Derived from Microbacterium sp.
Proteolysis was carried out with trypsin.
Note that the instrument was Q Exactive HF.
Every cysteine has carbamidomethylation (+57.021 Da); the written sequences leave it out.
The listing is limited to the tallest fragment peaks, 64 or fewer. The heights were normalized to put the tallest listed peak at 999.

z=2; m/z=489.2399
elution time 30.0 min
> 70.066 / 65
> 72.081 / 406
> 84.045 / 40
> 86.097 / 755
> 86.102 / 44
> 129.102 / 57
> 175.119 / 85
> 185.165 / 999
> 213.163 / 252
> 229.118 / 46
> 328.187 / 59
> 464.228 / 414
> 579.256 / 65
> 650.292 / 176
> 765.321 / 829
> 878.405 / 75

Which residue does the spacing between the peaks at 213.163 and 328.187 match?
For a gap of 115.024, the match is aspartate (D), with residue mass 115.027.

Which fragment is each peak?
a(2) at 185.165, y(7) at 765.321, immonium L/I at 86.097, y(4) at 464.228, immonium V at 72.081, b(2) at 213.163, y(6) at 650.292, y(1) at 175.119, y(8) at 878.405, y(5) at 579.256, b(3) at 328.187, ID internal at 229.118

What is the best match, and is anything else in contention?
VIDADTGMR (99%)

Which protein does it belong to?
[acyl-carrier-protein] S-malonyltransferase (MLI01_20040, A0A4Y4B8K9, Microbacterium maritypicum), residues 116 to 124; it is shared, with other genes numbering 3.

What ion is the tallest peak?
The signal at m/z 185.165 corresponds to a(2), namely the first 2 residues (VI), charge 1+, minus CO.

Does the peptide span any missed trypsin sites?
The peptide contains none.